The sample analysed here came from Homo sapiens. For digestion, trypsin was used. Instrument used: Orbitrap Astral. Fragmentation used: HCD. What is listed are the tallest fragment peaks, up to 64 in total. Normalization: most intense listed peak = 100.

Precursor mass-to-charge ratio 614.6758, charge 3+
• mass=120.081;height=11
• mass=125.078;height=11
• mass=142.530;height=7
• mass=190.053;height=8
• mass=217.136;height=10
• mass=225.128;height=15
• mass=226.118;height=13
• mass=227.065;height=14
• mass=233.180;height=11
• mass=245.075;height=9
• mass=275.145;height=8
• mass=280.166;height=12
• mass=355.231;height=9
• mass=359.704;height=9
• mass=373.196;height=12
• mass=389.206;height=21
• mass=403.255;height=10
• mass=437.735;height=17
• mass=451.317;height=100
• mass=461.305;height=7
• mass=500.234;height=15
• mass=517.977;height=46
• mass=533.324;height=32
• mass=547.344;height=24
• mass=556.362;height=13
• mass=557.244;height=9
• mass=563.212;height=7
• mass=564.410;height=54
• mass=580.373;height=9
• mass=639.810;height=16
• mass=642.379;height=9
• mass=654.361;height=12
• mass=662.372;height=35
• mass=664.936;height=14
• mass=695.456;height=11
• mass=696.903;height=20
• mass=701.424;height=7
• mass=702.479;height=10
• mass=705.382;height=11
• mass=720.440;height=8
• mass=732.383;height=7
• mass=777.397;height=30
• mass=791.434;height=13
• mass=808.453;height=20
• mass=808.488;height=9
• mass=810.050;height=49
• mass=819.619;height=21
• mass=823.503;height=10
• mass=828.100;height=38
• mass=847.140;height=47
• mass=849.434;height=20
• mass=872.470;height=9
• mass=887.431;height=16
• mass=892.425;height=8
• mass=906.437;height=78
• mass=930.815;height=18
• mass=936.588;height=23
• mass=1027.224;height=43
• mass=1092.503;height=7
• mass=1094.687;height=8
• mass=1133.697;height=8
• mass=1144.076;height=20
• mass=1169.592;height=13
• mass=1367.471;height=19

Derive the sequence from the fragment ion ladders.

The precursor at m/z 614.6758, charge 3+, has a neutral mass of 1841.006 Da.

From a start of water plus a proton (19.018), the y ions read from the C-terminal end:
y1 451.317: +432.299 = K(+304.21)
y2 564.410: +113.093 = L/I
y3 695.456: +131.046 = M
y4 823.503: +128.047 = Q
y5 936.588: +113.085 = L/I
From the last y ion to the whole peptide (MH+): 905.42 = a gap, left open

The b series is read from the N-terminus and starts from a proton (1.007):
b2 533.324: +532.317 = possibly D + L/I, or E + V, or M + P, after taking off the terminal +304.21 (order not shown)
b3 662.372: +129.048 = E
b4 777.397: +115.025 = D
b5 906.437: +129.040 = E

So far the sequence reads [532.317]EDELQMLK(tmtpro), with masses in place of the unread parts. L = Leu or Ile.

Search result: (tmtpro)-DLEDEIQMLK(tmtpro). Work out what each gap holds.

532.317 Da is (tmtpro)-DL, whose residues add up to 532.318.
Peptide mass: 1841.010 Da (calculated).

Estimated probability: 0.99
Assignments:
451.32  y1
906.44  b5
564.41  y2
662.37  b3
533.32  b2
777.40  b4
936.59  y5
695.46  y3
823.50  y4